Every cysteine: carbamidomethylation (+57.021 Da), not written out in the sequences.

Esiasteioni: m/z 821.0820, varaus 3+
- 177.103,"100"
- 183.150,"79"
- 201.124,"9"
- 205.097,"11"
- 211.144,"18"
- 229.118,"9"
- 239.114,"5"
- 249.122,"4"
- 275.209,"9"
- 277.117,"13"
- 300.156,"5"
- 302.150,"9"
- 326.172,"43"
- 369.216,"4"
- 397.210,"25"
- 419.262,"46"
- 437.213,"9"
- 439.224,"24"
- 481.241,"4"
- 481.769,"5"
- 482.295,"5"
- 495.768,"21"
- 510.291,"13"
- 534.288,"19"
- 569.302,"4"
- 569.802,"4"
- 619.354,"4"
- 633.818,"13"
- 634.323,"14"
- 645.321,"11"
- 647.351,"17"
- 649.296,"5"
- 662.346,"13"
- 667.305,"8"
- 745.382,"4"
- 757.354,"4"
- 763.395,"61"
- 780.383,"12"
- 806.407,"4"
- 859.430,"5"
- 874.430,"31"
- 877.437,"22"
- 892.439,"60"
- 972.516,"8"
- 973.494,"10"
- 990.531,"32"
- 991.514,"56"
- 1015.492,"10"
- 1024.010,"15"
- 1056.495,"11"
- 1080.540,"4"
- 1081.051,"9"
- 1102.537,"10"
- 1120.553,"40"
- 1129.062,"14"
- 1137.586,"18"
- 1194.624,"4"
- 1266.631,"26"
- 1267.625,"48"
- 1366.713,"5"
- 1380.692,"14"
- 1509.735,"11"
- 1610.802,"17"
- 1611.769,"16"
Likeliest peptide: GFPIDALHTELFEVETQDGSKK, 99%
Modifications: none; Theoretical neutral mass: 2460.2173 Da; Precursor mass error: +2.8 ppm; Explained intensity: 78%; Cleavages seen: 16 of 21; Precursor neutral mass: 2460.224 Da
Ion assignments: 275.209 [y2]; 419.262 [y4]; 534.288 [y5]; 662.346 [y6]; 763.395 [y7]; 892.439 [y8]; 991.514 [y9]; 1120.553 [y10]; 1267.625 [y11]; 634.323 [y11^2]; 1380.692 [y12]; 1509.735 [y13]; 1610.802 [y14]; 874.430 [y15^2]; 1024.010 [y18^2]; 1080.540 [y19^2]; 1129.062 [y20^2]; 205.097 [b2]; 302.150 [b3]; 1194.624 [b11]; 645.321 [y6-NH3]; 745.382 [y7-H2O]; 973.494 [y9-H2O]; 1102.537 [y10-H2O]; 1015.492 [y18-NH3^2]; 177.103 [a2]; 183.150 [internal PI-CO]; 201.124 [internal ID-CO]; 211.144 [internal PI]; 229.118 [internal ID]; 239.114 [internal HT]; 249.122 [internal FE-CO]; 277.117 [internal FE]; 300.156 [internal IDA]; 326.172 [internal PID]; 397.210 [internal PIDA]; 437.213 [internal DALH]; 481.241 [internal LHTE]; 510.291 [internal PIDAL]; 647.351 [internal PIDALH]; 1081.051 [y19^2 isotope]

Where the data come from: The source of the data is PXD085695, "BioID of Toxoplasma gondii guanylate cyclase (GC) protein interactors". The sample analysed here came from Toxoplasma gondii RH. The sample: strain: RH; material: tachyzoites (purified from human foreskin fibroblasts); treatment: biotin 160 µM; time: 18 h; medium: D10 medium on human foreskin fibroblasts; extract: streptavidin pull-down of biotinylated proteins, on-bead trypsin digest. Proteolytic enzyme: trypsin. The peptides were measured on Q Exactive.